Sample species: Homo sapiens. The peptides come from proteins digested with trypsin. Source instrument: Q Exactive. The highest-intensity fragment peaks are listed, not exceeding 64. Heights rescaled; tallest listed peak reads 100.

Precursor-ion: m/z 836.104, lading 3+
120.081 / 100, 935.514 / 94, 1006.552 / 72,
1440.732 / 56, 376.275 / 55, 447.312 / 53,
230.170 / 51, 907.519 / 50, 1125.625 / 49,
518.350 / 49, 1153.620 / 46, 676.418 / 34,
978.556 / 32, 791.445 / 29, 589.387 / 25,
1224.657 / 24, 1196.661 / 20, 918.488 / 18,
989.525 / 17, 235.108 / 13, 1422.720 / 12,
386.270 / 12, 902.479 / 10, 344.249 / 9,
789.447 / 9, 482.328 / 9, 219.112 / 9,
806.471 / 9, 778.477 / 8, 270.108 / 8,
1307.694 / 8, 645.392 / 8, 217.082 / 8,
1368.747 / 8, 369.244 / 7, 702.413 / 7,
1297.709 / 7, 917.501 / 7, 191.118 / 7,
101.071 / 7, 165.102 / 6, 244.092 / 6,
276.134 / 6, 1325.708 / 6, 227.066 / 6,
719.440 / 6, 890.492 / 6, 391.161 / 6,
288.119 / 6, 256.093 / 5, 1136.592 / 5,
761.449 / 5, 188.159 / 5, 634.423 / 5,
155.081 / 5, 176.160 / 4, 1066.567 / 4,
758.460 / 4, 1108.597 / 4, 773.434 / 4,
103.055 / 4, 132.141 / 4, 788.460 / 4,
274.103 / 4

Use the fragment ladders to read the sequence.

The precursor's neutral mass is 2505.290 Da, given m/z 836.104 and charge 3+.

Reading from the C-terminal end, the y series starts at water plus a proton (19.018):
y1 376.275: +357.257 = K(+229.16)
y2 447.312: +71.037 = A
y3 518.350: +71.038 = A
y4 589.387: +71.037 = A
y5 676.418: +87.031 = S
y6 791.445: +115.027 = D
y8 1066.567: +275.122 = a gap that fits F + Q (order open)
Between the last y ion and the whole peptide (MH+): 1439.73 = an unassigned stretch

b series read N-terminus first; origin at a proton (1.007):
b1 386.270: +385.263 = R with the terminal +229.16
b ion 719.440: +333.170 = an unassigned stretch
b ion 806.471: +87.031 = S
b ion 935.514: +129.043 = E
b ion 1006.552: +71.038 = A
b ion 1153.620: +147.068 = F
b ion 1224.657: +71.037 = A
b ion 1325.708: +101.051 = T
b ion 1440.732: +115.024 = D

Combined: [TMT6plex]-R[333.170 Da]SEAFATD[275.122 Da]DSAAAK[TMT6plex]. These steps give only the mass of each gap.

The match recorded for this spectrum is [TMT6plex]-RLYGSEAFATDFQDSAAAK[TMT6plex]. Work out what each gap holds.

LYG weighs 333.169, for the gap of 333.170.
FQ weighs 275.127, for the gap of 275.122.
The peptide's calculated mass is 2505.291 Da.

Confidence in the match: 0.99
Assignments: 120.081 immonium F; 935.514 b6; 1006.552 b7; 1440.732 b11; 376.275 y1; 447.312 y2; 230.170 intact tag; 907.519 a6; 1125.625 a8; 518.350 y3; 1153.620 b8; 676.418 y5; 978.556 a7; 791.445 y6; 589.387 y4; 1224.657 b9; 1196.661 a9; 918.488 b6-NH3; 989.525 b7-NH3; 1422.720 b11-H2O; 386.270 b1; 902.479 y7-NH3; 789.447 b5-NH3; 482.328 b2-NH3; 219.112 internal-AF; 806.471 b5; 778.477 a5; 270.108 internal-SEA-H2O; 1307.694 b10-H2O; 645.392 b3-NH3; 217.082 internal-SE; 702.413 b4-NH3; 1297.709 a10; 917.501 b6-H2O; 191.118 internal-AF-CO; 101.071 immonium Q; 244.092 internal-QD; 276.134 internal-FQ; 1325.708 b10; 719.440 b4; 391.161 internal-DFQ; 288.119 internal-SEA; 256.093 internal-GSE-H2O; 1136.592 b8-NH3; 634.423 a3; 1066.567 y8; 773.434 y6-H2O; 788.460 b5-H2O; 274.103 internal-GSE